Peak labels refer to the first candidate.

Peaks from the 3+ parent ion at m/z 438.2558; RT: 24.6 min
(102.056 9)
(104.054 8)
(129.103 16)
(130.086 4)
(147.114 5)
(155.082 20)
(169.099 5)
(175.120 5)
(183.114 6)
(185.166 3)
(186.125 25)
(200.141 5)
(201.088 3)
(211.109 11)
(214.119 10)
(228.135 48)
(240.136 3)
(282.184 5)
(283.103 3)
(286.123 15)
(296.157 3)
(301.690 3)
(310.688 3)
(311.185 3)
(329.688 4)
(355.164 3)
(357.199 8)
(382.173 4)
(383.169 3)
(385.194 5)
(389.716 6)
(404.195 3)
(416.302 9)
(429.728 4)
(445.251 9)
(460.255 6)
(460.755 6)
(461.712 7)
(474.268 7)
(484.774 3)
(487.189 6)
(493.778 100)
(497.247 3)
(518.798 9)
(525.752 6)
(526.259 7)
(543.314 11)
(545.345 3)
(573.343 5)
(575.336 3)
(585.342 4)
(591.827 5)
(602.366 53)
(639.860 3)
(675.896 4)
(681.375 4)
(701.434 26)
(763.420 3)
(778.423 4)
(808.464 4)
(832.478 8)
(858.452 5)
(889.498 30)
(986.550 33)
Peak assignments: y1 (147.114); y3 (416.302); y4 (545.345); y5 (602.366); y5 2+ (301.690); y6 (701.434); y7 (832.478); y8 (889.498); y8 2+ (445.251); y9 (986.550); y9 2+ (493.778); y10 2+ (543.314); b2 (228.135); y1-H2O (129.103); y1-NH3 (130.086); y5-NH3 (585.342); y9-H2O 2+ (484.774); y11-NH3 2+ (591.827); b2-NH3 (211.109); a2 (200.141); int. PG (155.082); int. NV-CO (186.125); int. NV (214.119); int. PGM (286.123); int. VPGM (385.194); imm. E (102.056); imm. M (104.054)
ID: INVPGMVGELRK
Posterior probability: 99%
Elemental formula: C57H101N17O16S | Theoretical neutral mass: 1311.7333 Da | Precursor error: +9.3 ppm | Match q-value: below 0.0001 | Species: Acididesulfobacillus acetoxydans | Precursor neutral mass: 1311.746 Da

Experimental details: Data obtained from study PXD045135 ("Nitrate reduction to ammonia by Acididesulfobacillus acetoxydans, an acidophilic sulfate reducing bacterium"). Origin (species): Acididesulfobacillus acetoxydans. Recorded for this sample: strain: DSM 29876; material: cells; medium: anoxic basal medium with glycerol and yeast extract; time: mid-exponential phase; treatment: sulfate as electron acceptor (20 mM sulfate). The enzyme used for digestion was trypsin. Fragmentation by HCD; spectra measured on Orbitrap Exploris 480.